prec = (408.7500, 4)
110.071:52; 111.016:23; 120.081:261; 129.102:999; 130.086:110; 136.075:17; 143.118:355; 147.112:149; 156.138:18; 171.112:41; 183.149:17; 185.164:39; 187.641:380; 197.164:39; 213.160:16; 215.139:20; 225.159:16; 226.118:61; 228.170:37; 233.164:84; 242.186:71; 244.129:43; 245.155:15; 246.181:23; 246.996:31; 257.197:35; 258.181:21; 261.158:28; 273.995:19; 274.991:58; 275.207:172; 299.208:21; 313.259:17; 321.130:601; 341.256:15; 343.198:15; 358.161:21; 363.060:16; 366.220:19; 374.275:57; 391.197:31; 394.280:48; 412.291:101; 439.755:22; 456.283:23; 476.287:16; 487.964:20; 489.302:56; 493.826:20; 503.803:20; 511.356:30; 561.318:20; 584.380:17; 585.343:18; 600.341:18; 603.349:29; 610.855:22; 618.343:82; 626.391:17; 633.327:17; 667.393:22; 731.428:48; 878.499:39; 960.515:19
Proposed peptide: GLKLVDKFLEDVKK
Conf.: very high, 99%
Elemental formula: C76H130N18O21 | Precursor mass error: +3.1 ppm | From protein: Alpha-1-antitrypsin (SERPINA1, P01009) | Residues: 147-160 | Taxon: Homo sapiens | Order taken from the database: G1-L2
Peak identities: 120.08 [immonium F], 129.10 [y1-H2O], 130.09 [y1-NH3], 143.12 [a2], 147.11 [y1], 171.11 [b2], 185.16 [internal-LV-CO], 187.64 [y3²⁺], 213.16 [internal-LV], 228.17 [internal-VK], 233.16 [internal-FL-CO], 242.19 [internal-LK], 244.13 [internal-DK], 245.16 [y4²⁺], 257.20 [y2-H2O], 258.18 [y2-NH3], 261.16 [internal-FL], 275.21 [y2], 299.21 [b3], 341.26 [internal-KLV], 343.20 [internal-VDK], 358.16 [internal-LED], 366.22 [y6²⁺], 374.28 [y3], 391.20 [internal-DKF], 394.28 [b4-H2O], 412.29 [b4], 439.76 [y7²⁺], 456.28 [internal-KLVD], 487.96 [y12³⁺], 489.30 [y4], 503.80 [y8²⁺], 511.36 [b5], 561.32 [y9²⁺], 600.34 [y5-H2O], 610.86 [y10²⁺], 618.34 [y5], 626.39 [b6], 667.39 [y11²⁺], 731.43 [y6], 878.50 [y7]

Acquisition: Taxonomy: Homo sapiens. The technique used to fragment the peptides was HCD.